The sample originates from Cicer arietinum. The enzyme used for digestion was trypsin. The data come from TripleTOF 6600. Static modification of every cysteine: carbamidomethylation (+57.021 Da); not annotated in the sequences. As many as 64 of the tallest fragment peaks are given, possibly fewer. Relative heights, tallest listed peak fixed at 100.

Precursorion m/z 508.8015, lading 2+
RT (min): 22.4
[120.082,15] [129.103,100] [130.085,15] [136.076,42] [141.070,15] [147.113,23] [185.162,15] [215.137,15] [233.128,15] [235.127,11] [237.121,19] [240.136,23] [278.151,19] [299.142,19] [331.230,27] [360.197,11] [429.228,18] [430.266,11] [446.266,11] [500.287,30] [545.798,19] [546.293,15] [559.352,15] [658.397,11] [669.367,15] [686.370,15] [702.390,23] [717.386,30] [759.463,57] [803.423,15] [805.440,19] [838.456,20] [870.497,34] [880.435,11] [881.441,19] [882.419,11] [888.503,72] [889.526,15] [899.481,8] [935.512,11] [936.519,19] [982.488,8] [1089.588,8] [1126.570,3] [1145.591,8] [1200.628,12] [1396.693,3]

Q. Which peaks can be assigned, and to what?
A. 147.113 -> y1, 331.230 -> y3, 446.266 -> y4, 559.352 -> y5, 759.463 -> y7, 888.503 -> y8, 686.370 -> b6, 870.497 -> b8, 129.103 -> y1-H2O, 130.085 -> y1-NH3, 429.228 -> y4-NH3, 240.136 -> b2-H2O, 500.287 -> precursor-NH3²⁺

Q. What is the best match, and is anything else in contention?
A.
  KETVLDLAK (near certain)

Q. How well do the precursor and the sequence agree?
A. The calculated m/z equals 508.8030; accordingly, the error equals -2.9 ppm.

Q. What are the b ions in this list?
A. b6 and b8.

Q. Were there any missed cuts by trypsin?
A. 1, namely after K1.

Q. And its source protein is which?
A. Sm-like protein LSM7 (LOC101491551, A0A1S2Z6Y4), residues 5 to 13.